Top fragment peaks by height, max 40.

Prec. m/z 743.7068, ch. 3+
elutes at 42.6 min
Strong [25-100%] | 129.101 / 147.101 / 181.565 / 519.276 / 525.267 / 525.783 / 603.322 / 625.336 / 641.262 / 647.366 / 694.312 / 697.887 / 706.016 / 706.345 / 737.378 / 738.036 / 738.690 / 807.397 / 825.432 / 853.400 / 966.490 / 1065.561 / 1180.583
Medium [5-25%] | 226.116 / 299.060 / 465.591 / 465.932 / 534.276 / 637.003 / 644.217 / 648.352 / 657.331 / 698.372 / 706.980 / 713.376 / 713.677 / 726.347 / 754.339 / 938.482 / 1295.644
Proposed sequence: [Gln->pyro-Glu]-QEDERIVLVDNKC[Carbamidomethyl]KC[Carbamidomethyl]ARI
Estimated probability: 99%
PTMs: cyclisation to pyroglutamate on the N-terminus, carbamidomethylation on C13 and carbamidomethylation on C15
Molecular formula: C92H157N29O31S2
Share of listed intensity explained: 41%
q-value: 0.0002
Protein match: Immunoglobulin J chain (JCHAIN, P01591)
Protein positions: 23-40
Protein's organism: Homo sapiens
Stretches of unproven order: Q1-R5, N11-K12, C15-I18
Fragment matches: 519.276 (y4), 525.267 (y8 2+), 641.262 (b5), 647.366 (y5), 726.347 (a6), 738.036 (precursor-NH3 3+), 754.339 (b6), 807.397 (y6), 853.400 (b7), 966.490 (b8), 1065.561 (b9), 1180.583 (b10)

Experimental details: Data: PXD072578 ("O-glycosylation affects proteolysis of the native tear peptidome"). The sample is from Homo sapiens. Conditions of this sample: material: tear fluid; extract: endogenous peptides (10 kDa filtrate). The workflow contained no protease digestion step. Spectra from Orbitrap Eclipse, fragmentation method HCD.